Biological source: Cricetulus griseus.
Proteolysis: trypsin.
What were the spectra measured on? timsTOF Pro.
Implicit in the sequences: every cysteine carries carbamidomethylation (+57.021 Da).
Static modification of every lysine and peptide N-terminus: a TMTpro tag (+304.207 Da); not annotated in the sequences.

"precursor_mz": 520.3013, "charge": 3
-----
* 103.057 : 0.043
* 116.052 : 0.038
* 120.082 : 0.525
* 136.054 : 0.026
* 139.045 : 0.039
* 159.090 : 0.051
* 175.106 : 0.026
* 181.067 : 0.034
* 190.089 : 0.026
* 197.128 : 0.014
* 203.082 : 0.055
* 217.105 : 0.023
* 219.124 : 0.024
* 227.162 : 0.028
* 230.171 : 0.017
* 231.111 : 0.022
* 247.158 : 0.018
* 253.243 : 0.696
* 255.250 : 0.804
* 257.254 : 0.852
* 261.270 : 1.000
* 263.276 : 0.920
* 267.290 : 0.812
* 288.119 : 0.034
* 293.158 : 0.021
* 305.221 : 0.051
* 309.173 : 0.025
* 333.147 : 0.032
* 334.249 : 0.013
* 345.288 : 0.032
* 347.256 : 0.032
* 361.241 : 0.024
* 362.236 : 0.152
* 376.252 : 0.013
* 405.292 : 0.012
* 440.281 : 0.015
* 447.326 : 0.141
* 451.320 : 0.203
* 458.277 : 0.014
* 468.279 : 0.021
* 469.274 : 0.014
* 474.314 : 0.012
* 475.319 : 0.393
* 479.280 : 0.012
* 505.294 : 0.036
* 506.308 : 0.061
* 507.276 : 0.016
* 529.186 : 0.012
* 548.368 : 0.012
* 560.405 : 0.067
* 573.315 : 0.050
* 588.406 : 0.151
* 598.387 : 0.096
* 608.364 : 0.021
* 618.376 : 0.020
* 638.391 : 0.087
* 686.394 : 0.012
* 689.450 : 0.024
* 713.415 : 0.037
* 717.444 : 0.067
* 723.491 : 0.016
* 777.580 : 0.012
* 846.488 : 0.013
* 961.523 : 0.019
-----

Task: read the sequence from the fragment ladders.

Precursor at m/z 520.3013 and 3+, hence neutral mass 1557.882 Da.

Take water plus a proton (19.018) as the start and read the y series from the C-terminus:
y1 451.320: +432.302 = K(+304.21)
y2 598.387: +147.067 = F
y3 713.415: +115.028 = D
Subtracting the last y ion from MH+: 845.47 = an unread stretch

b series, read from the N-terminus, starting from a proton (1.007):
b1 362.236: +361.229 = G with the terminal +304.21
b2 475.319: +113.083 = L/I
b3 588.406: +113.087 = L/I
b4 717.444: +129.038 = E
b5 846.488: +129.044 = E
b6 961.523: +115.035 = D
The whole peptide (MH+ - H2O) lies 579.36 above the last b ion, matching a gap consistent with F + K(+304.21), or K(+304.21) + M(+15.99)

Sequence matched: GLLEEDFK (theoretical mass 1557.890 Da). Telling L from I takes more than these masses.

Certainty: 99%
Fragment assignments:
m/z 120.082: imm F
m/z 475.319: b2
m/z 451.320: y1
m/z 362.236: b1
m/z 588.406: b3
m/z 447.326: a2
m/z 598.387: y2
m/z 560.405: a3
m/z 717.444: b4
m/z 713.415: y3
m/z 689.450: a4
m/z 961.523: b6
m/z 846.488: b5